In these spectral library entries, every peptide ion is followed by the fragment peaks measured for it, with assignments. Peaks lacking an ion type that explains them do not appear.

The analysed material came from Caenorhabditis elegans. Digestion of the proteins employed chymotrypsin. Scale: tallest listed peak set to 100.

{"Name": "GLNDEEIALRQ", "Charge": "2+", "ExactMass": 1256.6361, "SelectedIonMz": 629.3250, "mz": [1087.537, 1070.512, 973.496, 858.469, 840.457, 729.426, 711.416, 600.383, 583.357, 488.163, 487.299, 470.273, 454.314, 416.262, 400.183, 399.235, 374.120, 359.120, 341.230, 314.171, 303.178, 286.151, 285.156, 259.093, 245.077, 230.077, 217.082, 202.082, 185.128, 171.113, 147.076, 143.118, 130.050], "i": [49, 20, 51, 62, 16, 83, 9, 78, 8, 11, 100, 6, 5, 31, 8, 6, 7, 12, 7, 4, 33, 15, 6, 6, 5, 23, 18, 8, 5, 24, 10, 63, 6], "assignment": ["y9", "y9-17", "y8", "y7", "y7-18", "y6", "y6-18", "y5", "y5-17", "int. NDEE", "y4", "y4-17", "int. IALR", "y3", "b4", "y3-17", "int. DEE", "int. NDE", "int. ALR", "int. EIA", "y2", "y2-17", "b3", "int. EE", "int. DE", "int. ND", "int. DE-28", "int. ND-28", "int. IA", "b2", "y1", "a2", "y1-17"]}
Match confidence: 0.99